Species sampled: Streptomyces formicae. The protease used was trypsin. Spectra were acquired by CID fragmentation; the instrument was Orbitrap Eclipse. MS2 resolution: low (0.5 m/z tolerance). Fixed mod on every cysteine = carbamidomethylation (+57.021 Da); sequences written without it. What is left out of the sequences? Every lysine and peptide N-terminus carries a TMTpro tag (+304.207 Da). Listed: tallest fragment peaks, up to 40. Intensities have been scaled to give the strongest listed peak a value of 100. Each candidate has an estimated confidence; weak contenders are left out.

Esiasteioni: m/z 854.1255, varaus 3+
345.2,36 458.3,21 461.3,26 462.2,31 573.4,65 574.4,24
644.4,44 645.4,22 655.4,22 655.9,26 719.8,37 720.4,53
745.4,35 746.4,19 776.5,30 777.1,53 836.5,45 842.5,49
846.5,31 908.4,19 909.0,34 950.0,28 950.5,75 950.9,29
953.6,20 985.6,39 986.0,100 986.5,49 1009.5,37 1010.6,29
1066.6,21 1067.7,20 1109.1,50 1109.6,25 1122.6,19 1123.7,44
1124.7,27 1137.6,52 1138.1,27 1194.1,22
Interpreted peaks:
mz,ion
345.2,y3
458.3,y4
573.4,y5
574.4,y5 isotope
644.4,y6
645.4,y6 isotope
655.4,b9^2
720.4,b10^2
745.4,y7
746.4,y7 isotope
776.5,b11^2
846.5,y8
909.0,b13^2
950.0,b14-18^2
953.6,b6
985.6,b15-18^2
1009.5,y9
1010.6,y9 isotope
1066.6,b7
1122.6,y10
1123.7,b8
1124.7,b8 isotope
1194.1,b19^2
Sequences that fit:
  LSYVGELGWELYTTADLGLR [high]
Precursor mass error: +0.0 ppm
Explained intensity: 50%
Bonds covered: 13 of 19
Source protein: Dimethylglycine oxidase (KY5_1140, A0A291Q3R3)
Precursor neutral mass: 2559.355 Da
Stretches of unproven order: L1-E6, G18-L19